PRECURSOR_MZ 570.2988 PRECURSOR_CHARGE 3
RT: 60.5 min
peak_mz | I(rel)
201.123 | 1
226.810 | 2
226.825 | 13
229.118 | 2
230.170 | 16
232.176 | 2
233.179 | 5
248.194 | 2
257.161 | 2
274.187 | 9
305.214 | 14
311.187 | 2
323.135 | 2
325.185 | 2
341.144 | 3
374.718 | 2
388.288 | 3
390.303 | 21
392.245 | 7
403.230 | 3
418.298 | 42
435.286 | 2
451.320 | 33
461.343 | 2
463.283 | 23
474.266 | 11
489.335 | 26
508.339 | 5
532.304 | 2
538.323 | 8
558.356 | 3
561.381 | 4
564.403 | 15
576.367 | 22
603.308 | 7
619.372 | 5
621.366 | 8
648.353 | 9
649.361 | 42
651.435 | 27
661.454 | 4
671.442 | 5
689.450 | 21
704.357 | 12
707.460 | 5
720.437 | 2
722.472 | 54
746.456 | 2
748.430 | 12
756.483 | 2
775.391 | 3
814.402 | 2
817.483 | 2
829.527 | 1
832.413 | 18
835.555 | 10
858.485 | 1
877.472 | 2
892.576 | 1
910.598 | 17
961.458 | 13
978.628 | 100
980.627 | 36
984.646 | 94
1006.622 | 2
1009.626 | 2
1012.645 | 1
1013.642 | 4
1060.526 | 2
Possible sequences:
1) [TMTpro]-SAWVEGATEAEVR, probability 0.99
Modified residues: a TMTpro tag on the N-terminus
Chemical formula: C68[13C]7H118N18[15N]2O25
Calculated monoisotopic mass: 1707.8753 Da
Bonds covered: 11 of 12
Assignments: y2 +VR at 274.187, y3 +E at 403.230, y4 +A at 474.266, y5 +E at 603.308, y6 +T at 704.357, y7 +A at 775.391, y8 +G at 832.413, y9 +E at 961.458, y10 +V at 1060.526, b1 +[TMTpro]-S at 392.245, b2 +A at 463.283, b3 +W at 649.361, b4 +V at 748.430, b5 +E at 877.472, y2-NH3 at 257.161, y8-H2O at 814.402, a2 at 435.286, a3 at 621.366, a4 at 720.437, whole tag at 305.214

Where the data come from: Digested with trypsin. Source instrument: Orbitrap Fusion Lumos.